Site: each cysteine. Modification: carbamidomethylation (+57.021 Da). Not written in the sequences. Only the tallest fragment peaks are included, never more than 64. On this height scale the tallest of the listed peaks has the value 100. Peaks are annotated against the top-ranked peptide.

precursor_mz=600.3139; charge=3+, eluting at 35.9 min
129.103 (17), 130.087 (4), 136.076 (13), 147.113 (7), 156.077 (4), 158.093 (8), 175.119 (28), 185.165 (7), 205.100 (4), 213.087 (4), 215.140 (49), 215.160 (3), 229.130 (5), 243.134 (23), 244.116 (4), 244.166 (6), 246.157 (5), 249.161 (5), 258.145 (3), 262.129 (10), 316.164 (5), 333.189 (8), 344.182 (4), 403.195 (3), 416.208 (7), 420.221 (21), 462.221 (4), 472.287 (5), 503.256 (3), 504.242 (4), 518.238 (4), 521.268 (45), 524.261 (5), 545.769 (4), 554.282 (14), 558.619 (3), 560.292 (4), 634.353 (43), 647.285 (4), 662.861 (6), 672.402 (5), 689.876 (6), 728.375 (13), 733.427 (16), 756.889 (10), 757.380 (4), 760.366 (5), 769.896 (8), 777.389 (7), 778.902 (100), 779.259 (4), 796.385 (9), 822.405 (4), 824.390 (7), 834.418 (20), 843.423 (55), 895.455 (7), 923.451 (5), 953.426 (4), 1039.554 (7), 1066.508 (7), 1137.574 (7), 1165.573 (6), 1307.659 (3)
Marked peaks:
* 175.119 = y1
* 246.157 = y2
* 333.189 = y3
* 420.221 = y4
* 521.268 = y5
* 634.353 = y6
* 733.427 = y7
* 728.375 = y11++
* 778.902 = y12++
* 843.423 = y13++
* 243.134 = b2
* 344.182 = b3
* 1066.508 = b7
* 1165.573 = b8
* 777.389 = b12++
* 158.093 = y1-NH3
* 229.130 = y2-NH3
* 316.164 = y3-NH3
* 403.195 = y4-NH3
* 503.256 = y5-H2O
* 504.242 = y5-NH3
* 769.896 = y12-H2O++
* 834.418 = y13-H2O++
* 215.140 = a2
Sequence: IETM[Oxidation]REK[Hex]VLTSSAR - 0.90
Theoretical neutral mass: 1797.9142 Da
Mass error: +3.1 ppm
Bond coverage: 10 of 13
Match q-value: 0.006
Taxon: Bos taurus

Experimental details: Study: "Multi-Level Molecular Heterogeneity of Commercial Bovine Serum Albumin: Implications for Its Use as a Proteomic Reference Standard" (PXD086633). The specimen is from Bos taurus. Conditions of this sample: material: commercial serum albumin preparation; commercial source: VWR; extract: reduced, carbamidomethylated, trypsin digest. Protein digestion was performed with trypsin. These are HCD spectra acquired on Q Exactive.